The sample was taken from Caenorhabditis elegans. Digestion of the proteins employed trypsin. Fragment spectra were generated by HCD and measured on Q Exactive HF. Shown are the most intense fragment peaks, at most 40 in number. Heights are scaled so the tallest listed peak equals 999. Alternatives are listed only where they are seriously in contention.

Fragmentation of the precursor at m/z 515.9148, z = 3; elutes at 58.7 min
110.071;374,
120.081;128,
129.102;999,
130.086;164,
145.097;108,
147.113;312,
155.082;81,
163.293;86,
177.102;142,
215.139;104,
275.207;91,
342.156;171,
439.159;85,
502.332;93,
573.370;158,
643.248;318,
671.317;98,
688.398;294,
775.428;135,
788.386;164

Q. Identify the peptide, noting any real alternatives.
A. GFHGEDQSDANLKK
Confidence: 0.99

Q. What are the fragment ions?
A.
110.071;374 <immonium H>,
120.081;128 <immonium F>,
129.102;999 <y1-H2O+>,
130.086;164 <y1-NH3+>,
145.097;108 <n/a>,
147.113;312 <y1+>,
155.082;81 <n/a>,
163.293;86 <n/a>,
177.102;142 <a2+>,
215.139;104 <n/a>,
275.207;91 <y2+>,
342.156;171 <b3+>,
439.159;85 <int. HGED>,
502.332;93 <y4+>,
573.370;158 <y5+>,
643.248;318 <b6+>,
671.317;98 <y12++>,
688.398;294 <y6+>,
775.428;135 <y7+>,
788.386;164 <n/a>

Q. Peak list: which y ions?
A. y1, y2, y4, y5, y6, y7 and y12.